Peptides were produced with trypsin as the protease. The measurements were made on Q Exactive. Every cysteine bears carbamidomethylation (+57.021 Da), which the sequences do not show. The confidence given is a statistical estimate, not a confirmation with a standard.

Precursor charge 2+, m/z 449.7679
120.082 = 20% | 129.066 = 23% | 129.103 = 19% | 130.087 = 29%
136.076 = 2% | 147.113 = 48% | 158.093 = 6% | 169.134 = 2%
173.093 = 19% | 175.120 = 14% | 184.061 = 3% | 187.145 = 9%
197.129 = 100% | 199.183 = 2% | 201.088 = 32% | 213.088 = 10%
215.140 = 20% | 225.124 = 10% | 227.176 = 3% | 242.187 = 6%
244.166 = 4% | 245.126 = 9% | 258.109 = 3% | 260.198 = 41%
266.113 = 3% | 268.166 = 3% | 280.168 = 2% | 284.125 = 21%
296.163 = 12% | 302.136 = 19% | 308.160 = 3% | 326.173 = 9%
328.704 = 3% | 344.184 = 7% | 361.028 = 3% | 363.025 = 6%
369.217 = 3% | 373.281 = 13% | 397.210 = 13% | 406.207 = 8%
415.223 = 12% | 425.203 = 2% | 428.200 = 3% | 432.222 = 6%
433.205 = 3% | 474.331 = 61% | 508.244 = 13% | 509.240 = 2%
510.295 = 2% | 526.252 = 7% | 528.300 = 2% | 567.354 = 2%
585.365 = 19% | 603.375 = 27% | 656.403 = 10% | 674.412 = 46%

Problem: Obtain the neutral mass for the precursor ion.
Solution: The expression (m/z − 1.00728) × 2 evaluates to 897.521 Da.

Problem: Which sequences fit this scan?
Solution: {"(pyro)-QIAETLIK": 0.99}

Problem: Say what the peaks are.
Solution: 129.103 = y1-18 | 130.087 = y1-17 | 147.113 = y1 | 173.093 = internal AE-28 | 187.145 = internal TL-28 | 197.129 = a2 | 199.183 = internal LI-28 | 201.088 = internal AE | 215.140 = internal TL | 225.124 = b2 | 227.176 = internal LI | 242.187 = y2-18 | 260.198 = y2 | 268.166 = a3 | 284.125 = internal AET-18 | 296.163 = b3 | 302.136 = internal AET | 326.173 = internal ETL-18 | 328.704 = y6-18^2+ | 344.184 = internal ETL | 373.281 = y3 | 397.210 = a4 | 415.223 = internal IAET | 425.203 = b4 | 474.331 = y4 | 508.244 = b5-18 | 526.252 = b5 | 585.365 = y5-18 | 603.375 = y5 | 656.403 = y6-18 | 674.412 = y6

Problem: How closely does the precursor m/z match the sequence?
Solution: The m/z should be 449.7658 in theory, so the error is +4.6 ppm.

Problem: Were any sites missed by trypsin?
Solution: Missed sites: 0.

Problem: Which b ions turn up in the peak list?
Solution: b2, b3, b4 and b5.